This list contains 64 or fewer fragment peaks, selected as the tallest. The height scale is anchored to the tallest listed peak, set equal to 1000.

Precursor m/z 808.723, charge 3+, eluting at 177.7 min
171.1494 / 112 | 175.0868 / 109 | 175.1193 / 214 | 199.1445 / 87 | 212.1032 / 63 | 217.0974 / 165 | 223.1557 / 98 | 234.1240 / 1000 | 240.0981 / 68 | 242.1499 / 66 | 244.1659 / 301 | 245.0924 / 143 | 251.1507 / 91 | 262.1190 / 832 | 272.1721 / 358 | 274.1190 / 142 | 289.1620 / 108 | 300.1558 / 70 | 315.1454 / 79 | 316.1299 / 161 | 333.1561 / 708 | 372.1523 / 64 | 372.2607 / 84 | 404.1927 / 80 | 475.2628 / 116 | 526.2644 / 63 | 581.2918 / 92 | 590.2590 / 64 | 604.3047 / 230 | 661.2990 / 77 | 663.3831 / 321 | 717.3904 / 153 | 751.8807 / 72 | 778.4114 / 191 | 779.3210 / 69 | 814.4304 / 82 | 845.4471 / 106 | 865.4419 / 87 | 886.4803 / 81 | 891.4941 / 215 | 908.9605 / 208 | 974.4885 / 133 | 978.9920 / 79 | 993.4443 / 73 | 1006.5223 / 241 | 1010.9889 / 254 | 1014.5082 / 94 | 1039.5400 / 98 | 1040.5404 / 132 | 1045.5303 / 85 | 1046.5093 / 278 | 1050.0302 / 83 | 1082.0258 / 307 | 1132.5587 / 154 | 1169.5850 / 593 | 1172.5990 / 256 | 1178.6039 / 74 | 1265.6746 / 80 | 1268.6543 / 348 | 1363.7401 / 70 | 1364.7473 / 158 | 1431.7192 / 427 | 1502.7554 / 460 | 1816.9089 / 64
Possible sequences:
1) NFAAGM[+15.9949]SGGIAYVYDLDGSFKPK | 0.99
Elemental formula: C110H162N26O34S
Calculated monoisotopic mass: 2423.1467 Da
Matched intensity: 66%
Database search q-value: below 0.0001
Fragment ions:
a2: 234.1240
int GIA: 242.1499
y2: 244.1659
b2-NH3: 245.0924
b2: 262.1190
b3-H2O: 315.1454
b3-NH3: 316.1299
b3: 333.1561
y3: 372.2607
b4: 404.1927
y6: 663.3831
y13^2: 751.8807
y7: 778.4114
y16^2: 865.4419
y8: 891.4941
y17^2: 908.9605
y19-CH4SO^2: 978.9920
b11: 993.4443
y9: 1006.5223
y19^2: 1010.9889
y20-CH4SO^2: 1014.5082
y20^2: 1046.5093
y21-CH4SO^2: 1050.0302
y21^2: 1082.0258
y10: 1169.5850
y11: 1268.6543
y12: 1431.7192
y13: 1502.7554
y17: 1816.9089

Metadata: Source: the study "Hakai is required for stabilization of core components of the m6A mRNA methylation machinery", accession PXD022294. organism=Drosophila melanogaster. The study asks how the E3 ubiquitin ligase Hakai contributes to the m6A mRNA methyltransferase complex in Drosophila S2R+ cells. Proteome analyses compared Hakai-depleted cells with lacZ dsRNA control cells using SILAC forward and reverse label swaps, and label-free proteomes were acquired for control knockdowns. Sample details: strain: S2R+; material: cells; genotype: control knockdown (lacZ dsRNA). Proteolytic enzyme: trypsin. Note that the data were acquired on Q Exactive Plus with HCD fragmentation.